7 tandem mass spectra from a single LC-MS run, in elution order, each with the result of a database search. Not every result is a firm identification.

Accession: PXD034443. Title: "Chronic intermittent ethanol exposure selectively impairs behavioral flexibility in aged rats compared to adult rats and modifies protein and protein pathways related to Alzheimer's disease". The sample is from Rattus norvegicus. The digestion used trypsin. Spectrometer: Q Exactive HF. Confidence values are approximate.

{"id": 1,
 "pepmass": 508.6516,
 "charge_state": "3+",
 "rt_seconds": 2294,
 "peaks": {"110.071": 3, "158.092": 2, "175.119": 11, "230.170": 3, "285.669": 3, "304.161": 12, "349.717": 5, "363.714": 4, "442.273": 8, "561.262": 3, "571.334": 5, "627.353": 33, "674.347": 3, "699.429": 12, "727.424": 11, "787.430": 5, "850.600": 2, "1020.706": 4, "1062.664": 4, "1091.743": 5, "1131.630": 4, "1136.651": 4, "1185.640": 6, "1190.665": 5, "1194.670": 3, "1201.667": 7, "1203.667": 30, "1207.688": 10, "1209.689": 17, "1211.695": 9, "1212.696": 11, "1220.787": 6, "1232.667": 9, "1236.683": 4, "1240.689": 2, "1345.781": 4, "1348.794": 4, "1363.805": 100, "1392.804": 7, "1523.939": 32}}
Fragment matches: 175.119 y1 +R | 304.161 y2 +E | 561.262 y5 +GAE | 674.347 y6 +L | 787.430 y7 +L | 850.600 b2 +[TMTpro]-K[TMTpro]L | 1020.706 b4 +LG | 1091.743 b5 +A | 1220.787 b6 +E | 158.092 y1-NH3 | 1523.939 parent
Ranked matches:
1) [TMTpro]-K[TMTpro]LLGAEER (confidence 0.90)
Intensity explained: 21% | From protein: Septin-4 (Septin4, A0A096MJN4) | Residues: 155-162

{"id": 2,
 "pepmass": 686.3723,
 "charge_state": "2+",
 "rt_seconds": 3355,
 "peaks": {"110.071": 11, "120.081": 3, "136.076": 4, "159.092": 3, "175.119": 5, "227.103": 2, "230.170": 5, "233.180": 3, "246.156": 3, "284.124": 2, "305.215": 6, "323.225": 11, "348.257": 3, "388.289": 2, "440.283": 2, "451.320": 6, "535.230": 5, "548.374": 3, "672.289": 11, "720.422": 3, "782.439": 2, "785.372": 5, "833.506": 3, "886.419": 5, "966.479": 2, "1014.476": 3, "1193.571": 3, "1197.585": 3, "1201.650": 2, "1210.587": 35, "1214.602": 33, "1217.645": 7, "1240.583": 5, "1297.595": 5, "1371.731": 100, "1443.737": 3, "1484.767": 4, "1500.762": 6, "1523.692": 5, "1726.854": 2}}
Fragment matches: 175.119 y1 +R | 966.479 y8 | 720.422 b4 | 833.506 b5 +L | 1371.731 parent | 120.081 F immonium | 305.215 tag ion
Ranked matches:
1) [TMTpro]-TNSILFC[Carbamidomethyl]GR (confidence 0.90)
Intensity explained: 37%

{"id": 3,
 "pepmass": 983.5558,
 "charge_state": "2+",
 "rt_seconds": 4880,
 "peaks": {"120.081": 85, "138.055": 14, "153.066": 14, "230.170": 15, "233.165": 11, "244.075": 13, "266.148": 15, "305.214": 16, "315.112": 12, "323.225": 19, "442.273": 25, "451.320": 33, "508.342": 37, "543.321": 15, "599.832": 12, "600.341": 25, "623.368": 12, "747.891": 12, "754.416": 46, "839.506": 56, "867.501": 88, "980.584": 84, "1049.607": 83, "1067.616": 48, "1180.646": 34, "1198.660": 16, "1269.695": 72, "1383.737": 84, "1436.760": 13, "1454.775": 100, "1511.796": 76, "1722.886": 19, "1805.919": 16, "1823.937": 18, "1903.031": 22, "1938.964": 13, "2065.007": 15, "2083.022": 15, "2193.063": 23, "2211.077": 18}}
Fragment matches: 451.320 y1 +K[TMTpro] | 120.081 F immonium | 305.214 tag ion
Ranked matches:
1) [TMTpro]-NNLNPVWEPFK[TMTpro] (confidence 0.60)

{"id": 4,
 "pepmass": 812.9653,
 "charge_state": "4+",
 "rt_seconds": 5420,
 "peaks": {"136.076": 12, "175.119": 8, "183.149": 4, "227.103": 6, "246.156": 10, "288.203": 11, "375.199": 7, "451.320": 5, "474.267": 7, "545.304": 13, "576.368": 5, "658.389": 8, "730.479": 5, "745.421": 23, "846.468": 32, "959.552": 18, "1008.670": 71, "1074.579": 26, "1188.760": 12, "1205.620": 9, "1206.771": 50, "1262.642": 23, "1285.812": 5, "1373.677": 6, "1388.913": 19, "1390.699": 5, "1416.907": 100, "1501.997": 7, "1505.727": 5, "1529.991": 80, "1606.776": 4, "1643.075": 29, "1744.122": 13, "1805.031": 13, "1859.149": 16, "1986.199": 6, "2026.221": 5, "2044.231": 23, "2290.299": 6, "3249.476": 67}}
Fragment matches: 175.119 y1 +R | 246.156 y2 +A | 375.199 y3 +E | 474.267 y4 +V | 545.304 y5 +A | 658.389 y6 +L | 745.421 y7 +S | 846.468 y8 +T | 959.552 y9 +L | 1074.579 y10 +D | 1205.620 y11 +M | 1262.642 y12 +G | 1390.699 y13 +Q | 1505.727 y14 +D | 1606.776 y15 +T | 576.368 b3 +[TMTpro]-TAV | 1008.670 b4 +K[TMTpro] | 1206.771 b6 +PT | 1416.907 b8 +PI | 1529.991 b9 +I | 1643.075 b10 +L | 1744.122 b11 +T | 1859.149 b12 +D | 2044.231 b14 +QG | 2290.299 b16 +MD | 1373.677 y13-NH3 | 1188.760 b6-H2O | 1285.812 b7-H2O | 2026.221 b14-H2O | 1388.913 a8 | 1501.997 a9 | 730.479 VK[TMTpro]PT internal
Ranked matches:
1) [TMTpro]-TAVK[TMTpro]PTPIILTDQGMDLTSLAVEAR (confidence 0.99)
Intensity explained: 84% | From protein: Protein bassoon (Bsn, O88778) | Residues: 1661-1685

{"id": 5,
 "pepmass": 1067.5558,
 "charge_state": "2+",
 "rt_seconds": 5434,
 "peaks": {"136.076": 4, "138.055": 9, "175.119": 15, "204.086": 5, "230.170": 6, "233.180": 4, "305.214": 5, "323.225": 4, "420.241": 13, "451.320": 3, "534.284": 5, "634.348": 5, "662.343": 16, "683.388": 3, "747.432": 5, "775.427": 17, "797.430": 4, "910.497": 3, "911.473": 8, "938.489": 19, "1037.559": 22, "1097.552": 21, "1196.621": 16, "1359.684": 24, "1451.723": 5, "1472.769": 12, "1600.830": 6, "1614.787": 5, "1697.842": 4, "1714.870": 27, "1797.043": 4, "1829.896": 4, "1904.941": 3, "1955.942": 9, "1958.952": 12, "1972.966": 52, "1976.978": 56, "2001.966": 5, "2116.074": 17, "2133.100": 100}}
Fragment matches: 175.119 y1 +R | 683.388 y5 | 797.430 y6 +N | 911.473 y7 +N | 1097.552 y8 +W | 1196.621 y9 +V | 1359.684 y10 +Y | 1472.769 y11 +L | 1600.830 y12 +Q | 1714.870 y13 +N | 420.241 b1 +[TMTpro]-D | 534.284 b2 +N | 662.343 b3 +Q | 775.427 b4 +L | 938.489 b5 +Y | 1037.559 b6 +V | 1451.723 b9 +WNN | 1614.787 b10 +Y | 1697.842 y13-NH3 | 634.348 a3 | 747.432 a4 | 910.497 a5 | 136.076 Y immonium | 305.214 tag ion
Ranked matches:
1) [TMTpro]-DNQLYVWNNYFVVR (confidence 0.99)
Intensity explained: 48% | From protein: Adhesion G protein-coupled receptor L1 (Adgrl1, O88917) | Residues: 378-391

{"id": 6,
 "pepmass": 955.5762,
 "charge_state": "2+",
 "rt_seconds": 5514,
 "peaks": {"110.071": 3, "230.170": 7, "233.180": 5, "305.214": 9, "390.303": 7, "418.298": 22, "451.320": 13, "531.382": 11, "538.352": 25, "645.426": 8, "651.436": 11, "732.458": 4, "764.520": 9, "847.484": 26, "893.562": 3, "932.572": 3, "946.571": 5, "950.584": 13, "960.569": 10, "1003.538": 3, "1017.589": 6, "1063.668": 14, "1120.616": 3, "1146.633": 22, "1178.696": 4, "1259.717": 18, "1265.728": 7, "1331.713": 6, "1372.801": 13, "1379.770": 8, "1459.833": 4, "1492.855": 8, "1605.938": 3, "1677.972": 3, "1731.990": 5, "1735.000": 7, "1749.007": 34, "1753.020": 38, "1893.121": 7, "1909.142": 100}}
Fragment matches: 451.320 y1 +K[TMTpro] | 538.352 y2 +S | 651.436 y3 +I | 764.520 y4 +L | 893.562 y5 +E | 950.584 y6 +G | 1063.668 y7 +L | 1178.696 y8 +D | 1265.728 y9 +S | 1379.770 y10 +N | 1492.855 y11 +L | 418.298 b1 +[TMTpro]-L | 531.382 b2 +L | 645.426 b3 +N | 732.458 b4 +S | 847.484 b5 +D | 960.569 b6 +L | 1017.589 b7 +G | 1146.633 b8 +E | 1259.717 b9 +L | 1372.801 b10 +I | 1459.833 b11 +S | 932.572 y6-H2O | 390.303 a1 | 946.571 parent-H2O²⁺ | 305.214 tag ion
Ranked matches:
1) [TMTpro]-LLNSDLGELISK[TMTpro] (confidence 0.99)
Intensity explained: 56% | From protein: Focal adhesion kinase 1 (Ptk2, O35346) | Residues: 992-1003

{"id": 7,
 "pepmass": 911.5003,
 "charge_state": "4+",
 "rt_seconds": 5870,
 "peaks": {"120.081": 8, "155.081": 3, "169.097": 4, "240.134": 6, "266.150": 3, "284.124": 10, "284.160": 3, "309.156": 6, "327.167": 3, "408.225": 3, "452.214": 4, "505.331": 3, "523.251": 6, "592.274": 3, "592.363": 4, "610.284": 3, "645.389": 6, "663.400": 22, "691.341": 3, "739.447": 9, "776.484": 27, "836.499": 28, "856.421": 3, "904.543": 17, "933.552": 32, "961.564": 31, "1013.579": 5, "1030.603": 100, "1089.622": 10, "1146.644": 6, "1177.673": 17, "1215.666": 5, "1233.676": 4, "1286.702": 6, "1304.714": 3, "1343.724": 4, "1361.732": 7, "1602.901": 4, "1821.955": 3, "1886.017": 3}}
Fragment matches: 739.447 y7 | 836.499 y8 +P | 933.552 y9 +P | 1030.603 y10 +P | 1177.673 y11 +F | 1602.901 y16 | 1886.017 y19 +PGE | 505.331 b2 +[TMTpro]-SL | 592.363 b3 +S | 663.400 b4 +A | 776.484 b5 +L | 904.543 b6 +Q | 961.564 b7 +G | 1089.622 b9 +AG | 1146.644 b10 +G | 1233.676 b11 +S | 1304.714 b12 +A | 1361.732 b13 +G | 1013.579 y10-NH3 | 645.389 b4-H2O | 1215.666 b11-H2O | 1286.702 b12-H2O | 1343.724 b13-H2O | 155.081 GP internal | 169.097 PA internal | 240.134 PAA internal | 266.150 PSV-H2O internal | 284.124 PGE internal | 284.160 PSV internal | 327.167 PAAS internal | 452.214 PGEPA internal | 523.251 PGEPAA internal | 120.081 F immonium
Ranked matches:
1) [TMTpro]-SLSALQGAGGSAGPSVLPGEPAASVFPPPPGPLLSR (confidence 0.99)
Intensity explained: 94% | From protein: Neuronal pentraxin receptor (Nptxr, O35764) | Residues: 57-92